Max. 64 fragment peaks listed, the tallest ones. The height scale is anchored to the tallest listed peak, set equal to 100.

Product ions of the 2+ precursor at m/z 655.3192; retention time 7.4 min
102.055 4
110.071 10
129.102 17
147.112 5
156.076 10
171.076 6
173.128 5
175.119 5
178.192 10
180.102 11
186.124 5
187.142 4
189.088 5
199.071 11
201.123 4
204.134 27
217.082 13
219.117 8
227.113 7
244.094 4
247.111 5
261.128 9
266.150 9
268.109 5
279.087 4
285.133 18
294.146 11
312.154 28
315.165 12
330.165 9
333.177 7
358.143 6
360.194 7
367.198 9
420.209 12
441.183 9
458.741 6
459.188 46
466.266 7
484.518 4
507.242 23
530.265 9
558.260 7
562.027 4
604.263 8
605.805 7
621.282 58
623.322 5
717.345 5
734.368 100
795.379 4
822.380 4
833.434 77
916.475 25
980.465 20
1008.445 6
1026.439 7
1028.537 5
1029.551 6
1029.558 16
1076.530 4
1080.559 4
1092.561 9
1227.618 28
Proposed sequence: ESLM(ox)VLNSSEGK
Match confidence: firm
Elemental formula: C53H92N14O22S | Theoretical neutral mass: 1308.6231 Da | Precursor mass error: +0.5 ppm | Explained intensity: 71% | Cleavages seen: 10 of 11 | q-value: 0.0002 | Precursor neutral mass: 1308.624 Da
Annotated peaks:
* 734.368 = y7
* 833.434 = y8
* 621.282 = y6
* 459.188 = b4-H2O
* 312.154 = b3-H2O
* 204.134 = y2
* 916.475 = y9-CH4SO
* 507.242 = y5
* 980.465 = y9
* 129.102 = y1-H2O
* 1029.558 = y10-CH4SO
* 217.082 = b2
* 420.209 = y4
* 315.165 = y3-H2O
* 199.071 = b2-H2O
* 261.128 = LM(ox) internal
* 330.165 = b3
* 219.117 = M(ox)V-CO internal
* 604.263 = y6-NH3
* 558.260 = b5-H2O
* 333.177 = y3
* 360.194 = LM(ox)V internal
* 717.345 = y7-NH3
* 173.128 = SL-CO internal
* 189.088 = a2
* 147.112 = y1
* 186.124 = y2-H2O
* 623.322 = parent-CH4SO^2
* 247.111 = M(ox)V internal
* 1076.530 = y10-NH3
* 201.123 = SL internal
* 102.055 = a1

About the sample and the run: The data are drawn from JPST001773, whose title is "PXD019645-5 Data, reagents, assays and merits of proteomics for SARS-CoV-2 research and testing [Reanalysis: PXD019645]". The peptides come from proteins digested with trypsin. Spectra from Orbitrap Fusion Lumos.